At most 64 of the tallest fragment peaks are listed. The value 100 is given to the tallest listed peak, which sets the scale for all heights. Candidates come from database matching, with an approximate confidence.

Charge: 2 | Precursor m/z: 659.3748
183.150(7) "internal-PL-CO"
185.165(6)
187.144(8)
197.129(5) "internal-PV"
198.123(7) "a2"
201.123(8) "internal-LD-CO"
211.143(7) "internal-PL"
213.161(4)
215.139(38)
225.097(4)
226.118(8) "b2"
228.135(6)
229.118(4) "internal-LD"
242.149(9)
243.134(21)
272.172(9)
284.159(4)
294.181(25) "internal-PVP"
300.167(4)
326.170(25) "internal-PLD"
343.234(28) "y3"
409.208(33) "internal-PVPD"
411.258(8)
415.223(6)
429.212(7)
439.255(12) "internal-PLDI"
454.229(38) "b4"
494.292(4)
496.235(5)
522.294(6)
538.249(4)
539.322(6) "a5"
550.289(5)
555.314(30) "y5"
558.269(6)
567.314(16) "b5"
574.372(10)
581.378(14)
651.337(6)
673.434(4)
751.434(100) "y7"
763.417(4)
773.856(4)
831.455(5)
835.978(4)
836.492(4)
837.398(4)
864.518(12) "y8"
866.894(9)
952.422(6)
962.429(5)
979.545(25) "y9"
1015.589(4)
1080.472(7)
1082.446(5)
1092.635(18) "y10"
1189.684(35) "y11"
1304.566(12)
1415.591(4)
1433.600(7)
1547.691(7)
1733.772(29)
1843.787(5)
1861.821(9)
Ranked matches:
#1 (+57.02)-APLDIPVPDPVK, high
PTMs: carbamidomethylation on the N-terminus; Calculated mass: 1316.7340 Da; Precursor error: +0.8 ppm; Matched intensity: 57%; Backbone bonds with an ion: 7 of 11; Protein: Proteasome activator complex subunit 1 (Psme1, P97371); Taxon: Mus musculus; Precursor neutral mass: 1316.735 Da

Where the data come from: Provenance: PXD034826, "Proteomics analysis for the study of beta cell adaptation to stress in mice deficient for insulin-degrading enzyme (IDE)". The sample was obtained from Mus musculus. Recorded for this sample: strain: NOD; material: pancreatic islets. The digestion used trypsin. Run on timsTOF. Where isotope peaks gave a fragment's charge, it was converted to its singly charged m/z.